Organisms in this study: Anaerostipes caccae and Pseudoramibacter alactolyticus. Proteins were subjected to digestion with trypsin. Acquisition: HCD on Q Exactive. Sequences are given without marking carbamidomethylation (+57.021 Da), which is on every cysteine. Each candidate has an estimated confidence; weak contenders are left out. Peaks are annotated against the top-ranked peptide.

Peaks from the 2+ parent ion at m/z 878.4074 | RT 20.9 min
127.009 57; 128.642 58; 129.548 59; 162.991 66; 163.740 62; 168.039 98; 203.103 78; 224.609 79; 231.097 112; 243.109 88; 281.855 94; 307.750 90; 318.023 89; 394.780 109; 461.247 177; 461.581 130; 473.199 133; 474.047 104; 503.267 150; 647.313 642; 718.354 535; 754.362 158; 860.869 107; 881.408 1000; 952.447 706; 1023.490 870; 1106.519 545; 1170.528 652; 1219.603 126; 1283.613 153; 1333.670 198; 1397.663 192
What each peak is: 203.103: a2; 231.097: b2; 243.109: int(QN); 461.247: y4; 473.199: b4; 647.313: y6; 718.354: y7; 754.362: y14-H2O 2+; 881.408: y8; 952.447: y9; 1023.490: y10; 1170.528: y11; 1283.613: y12; 1397.663: y13
Proposed sequence: TEQNLM(ox)AAYAGESQAR [almost certain]
PTMs: oxidation on M6; Formula: C71H114N22O28S; Error: +6.2 ppm; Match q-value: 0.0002; Protein match: Rubrerythrin (ANACAC_02855, B0MH93); Location: 9-24; Stretches of unproven order: T1-E2, G11-E12, S13-R16